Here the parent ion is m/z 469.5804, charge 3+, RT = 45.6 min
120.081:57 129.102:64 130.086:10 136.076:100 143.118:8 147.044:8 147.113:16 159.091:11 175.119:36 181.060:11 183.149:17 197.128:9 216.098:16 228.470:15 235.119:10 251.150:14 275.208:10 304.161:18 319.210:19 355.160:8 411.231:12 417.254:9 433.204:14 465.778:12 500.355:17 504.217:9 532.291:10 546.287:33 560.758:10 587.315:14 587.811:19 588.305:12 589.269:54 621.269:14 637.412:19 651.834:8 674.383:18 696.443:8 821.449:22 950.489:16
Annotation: y1 +R (175.119), y2 +E (304.161), y3 +E (433.204), y4 +L (546.287), y5 +K (674.383), y6 +F (821.449), y6++ (411.231), y7 +E (950.489), y8++ +L (532.291), b2 +SQ (216.098), y9-H2O++ (587.315), y9-NH3++ (587.811), y10-NH3++ (651.834), imm(F) (120.081)
Leading candidate: SQQLEFKLEER (confidence 99%)
Mods: none
Precursor error: -0.5 ppm
Intensity explained: 37%
Bond coverage: 9 of 10
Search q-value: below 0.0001
Protein: Nesprin-2 (SYNE2, Q8WXH0)
Protein positions: 2826-2836
Measured neutral mass: 1405.719 Da
Stretches of unproven order: S1-Q2

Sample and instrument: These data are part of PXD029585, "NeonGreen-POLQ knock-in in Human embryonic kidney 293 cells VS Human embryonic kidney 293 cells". Derived from Homo sapiens. Sample conditions: strain: HEK-293T; material: nuclear extract; extract: mNeonGreen-Trap immunoprecipitation. The proteins underwent trypsin digestion. Mass spectrometer Orbitrap Exploris 480, fragmentation HCD.